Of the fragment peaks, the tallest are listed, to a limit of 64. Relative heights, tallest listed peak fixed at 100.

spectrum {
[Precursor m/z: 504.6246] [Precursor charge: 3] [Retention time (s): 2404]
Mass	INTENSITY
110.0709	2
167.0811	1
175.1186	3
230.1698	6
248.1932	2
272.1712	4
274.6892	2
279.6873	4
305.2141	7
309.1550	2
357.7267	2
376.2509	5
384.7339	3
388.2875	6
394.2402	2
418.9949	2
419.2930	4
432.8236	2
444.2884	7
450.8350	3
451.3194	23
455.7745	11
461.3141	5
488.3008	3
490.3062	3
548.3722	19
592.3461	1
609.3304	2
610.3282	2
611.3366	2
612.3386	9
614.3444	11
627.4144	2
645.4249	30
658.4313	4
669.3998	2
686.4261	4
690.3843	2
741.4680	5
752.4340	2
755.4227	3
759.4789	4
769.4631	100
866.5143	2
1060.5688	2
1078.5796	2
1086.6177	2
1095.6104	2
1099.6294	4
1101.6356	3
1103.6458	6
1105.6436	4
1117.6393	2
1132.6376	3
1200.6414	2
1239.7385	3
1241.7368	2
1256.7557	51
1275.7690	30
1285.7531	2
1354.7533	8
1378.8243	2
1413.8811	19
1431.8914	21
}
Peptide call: [+304.2071]-RPQT[+79.9663]PPK[+304.2071] - confident
Elemental formula: C52[13C]14H113N14[15N]4O19P; Calculated monoisotopic mass: 1510.8518 Da; Bond coverage: 6 of 6; Neutral mass: 1510.852 Da
Peak labels: 451.3194 -> y1 +K[+304.2071] | 548.3722 -> y2 +P | 274.6892 -> y2^2+ | 645.4249 -> y3 +P | 461.3141 -> b1 +[+304.2071]-R | 279.6873 -> b2^2+ +P | 686.4261 -> b3 +Q | 627.4144 -> y3-H2O | 669.3998 -> b3-NH3 | 769.4631 -> b4-H3PO4 | 866.5143 -> b5-H3PO4 | 658.4313 -> a3 | 305.2141 -> intact tag

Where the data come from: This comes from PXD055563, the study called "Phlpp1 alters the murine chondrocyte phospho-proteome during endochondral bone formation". Sample origin: Mus musculus. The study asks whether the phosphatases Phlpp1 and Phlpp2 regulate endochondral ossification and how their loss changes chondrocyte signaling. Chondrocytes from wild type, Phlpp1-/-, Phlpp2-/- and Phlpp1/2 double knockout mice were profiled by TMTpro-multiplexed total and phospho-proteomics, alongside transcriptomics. Recorded for this sample: material: chondrocytes; extract: phosphopeptide enriched (Fe-NTA); fraction: 12. Digestion: trypsin. Note that the instrument was Orbitrap Fusion Lumos.